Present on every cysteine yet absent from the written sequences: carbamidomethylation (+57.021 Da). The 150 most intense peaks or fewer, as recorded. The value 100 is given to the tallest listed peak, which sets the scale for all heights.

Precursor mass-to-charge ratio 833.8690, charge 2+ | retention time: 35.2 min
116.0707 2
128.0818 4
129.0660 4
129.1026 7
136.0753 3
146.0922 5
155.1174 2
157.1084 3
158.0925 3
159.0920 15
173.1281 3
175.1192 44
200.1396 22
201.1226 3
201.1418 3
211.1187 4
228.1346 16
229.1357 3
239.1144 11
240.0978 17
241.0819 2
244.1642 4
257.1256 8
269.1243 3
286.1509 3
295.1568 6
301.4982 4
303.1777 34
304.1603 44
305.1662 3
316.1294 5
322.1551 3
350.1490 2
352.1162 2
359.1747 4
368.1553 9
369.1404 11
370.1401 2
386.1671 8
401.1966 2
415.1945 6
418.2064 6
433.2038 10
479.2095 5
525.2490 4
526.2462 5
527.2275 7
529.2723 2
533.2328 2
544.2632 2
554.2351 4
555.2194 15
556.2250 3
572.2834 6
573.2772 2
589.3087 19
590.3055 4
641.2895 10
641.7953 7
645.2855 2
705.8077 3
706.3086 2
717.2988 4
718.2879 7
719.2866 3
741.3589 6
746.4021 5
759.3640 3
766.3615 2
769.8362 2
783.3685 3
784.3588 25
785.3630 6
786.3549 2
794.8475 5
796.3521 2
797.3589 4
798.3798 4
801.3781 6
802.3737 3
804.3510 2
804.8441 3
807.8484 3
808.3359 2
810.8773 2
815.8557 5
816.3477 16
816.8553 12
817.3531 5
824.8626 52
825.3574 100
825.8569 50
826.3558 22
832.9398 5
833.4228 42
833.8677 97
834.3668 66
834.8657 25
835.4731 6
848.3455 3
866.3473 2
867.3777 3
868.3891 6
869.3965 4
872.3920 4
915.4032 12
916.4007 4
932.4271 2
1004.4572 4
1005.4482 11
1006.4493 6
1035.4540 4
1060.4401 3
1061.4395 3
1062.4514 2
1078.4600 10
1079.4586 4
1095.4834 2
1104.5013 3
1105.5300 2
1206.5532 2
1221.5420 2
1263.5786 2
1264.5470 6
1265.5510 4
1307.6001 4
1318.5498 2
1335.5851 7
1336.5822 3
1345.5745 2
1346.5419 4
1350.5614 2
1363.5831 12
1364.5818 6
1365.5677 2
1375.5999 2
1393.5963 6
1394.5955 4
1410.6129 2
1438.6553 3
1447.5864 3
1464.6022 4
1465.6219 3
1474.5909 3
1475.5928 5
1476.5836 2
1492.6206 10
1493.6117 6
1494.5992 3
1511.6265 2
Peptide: QQEWYMPDREER (99%)
Chemical formula: C71H103N21O24S | Monoisotopic mass: 1665.7206 Da | Residues whose order the peaks leave open: P7-D8
Fragment annotation: 136.0753 (imm(Y)) | 157.1084 (y1-H2O) | 158.0925 (y1-NH3) | 159.0920 (imm(W)) | 175.1192 (y1) | 239.1144 (b2-H2O) | 240.0978 (b2-NH3) | 257.1256 (b2) | 286.1509 (y2-H2O) | 304.1603 (y2) | 305.1662 (y2 13C) | 316.1294 (EW internal) | 322.1551 (WY-CO internal) | 350.1490 (WY internal) | 368.1553 (b3-H2O) | 369.1404 (b3-NH3) | 370.1401 (b3-NH3 13C) | 386.1671 (b3) | 401.1966 (y6++) | 415.1945 (y3-H2O) | 433.2038 (y3) | 554.2351 (b4-H2O) | 555.2194 (b4-NH3) | 556.2250 (b4-NH3 13C) | 572.2834 (y4-NH3) | 589.3087 (y4) | 641.2895 (y9++) | 641.7953 (y9++ 13C) | 705.8077 (y10++) | 706.3086 (y10++ 13C) | 717.2988 (b5-H2O) | 718.2879 (b5-NH3) | 719.2866 (b5-NH3 13C) | 769.8362 (y11++) | 783.3685 (y6-H2O) | 784.3588 (y6-NH3) | 785.3630 (y6-NH3 13C) | 801.3781 (y6) | 824.8626 (prec-H2O++) | 825.3574 (prec-NH3++) | 825.8569 (prec-NH3++ 13C) | 826.3558 (prec-NH3++ 13C2) | 833.8677 (prec++) | 834.3668 (prec++ 13C) | 834.8657 (prec++ 13C2) | 848.3455 (b6-H2O) | 866.3473 (b6) | 915.4032 (y7-NH3) | 916.4007 (y7-NH3 13C) | 932.4271 (y7) | 1060.4401 (b8-H2O) | 1061.4395 (b8-H2O 13C) | 1062.4514 (b8-H2O 13C2) | 1078.4600 (y8-NH3) | 1079.4586 (y8-NH3 13C) | 1095.4834 (y8) | 1263.5786 (y9-H2O) | 1264.5470 (y9-NH3) | 1265.5510 (y9-NH3 13C) | 1335.5851 (a10) | 1336.5822 (a10 13C) | 1345.5745 (b10-H2O) | 1346.5419 (b10-NH3) | 1363.5831 (b10) | 1364.5818 (b10 13C) | 1393.5963 (y10-NH3) | 1394.5955 (y10-NH3 13C) | 1410.6129 (y10) | 1474.5909 (b11-H2O) | 1475.5928 (b11-NH3) | 1476.5836 (b11-NH3 13C) | 1492.6206 (b11) | 1493.6117 (b11 13C)

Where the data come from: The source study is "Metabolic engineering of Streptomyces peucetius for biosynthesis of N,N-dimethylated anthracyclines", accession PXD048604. The sample analysed here came from Streptomyces peucetius subsp. caesius. The digestion used trypsin. The instrument was Q Exactive HF, and the fragmentation method was HCD.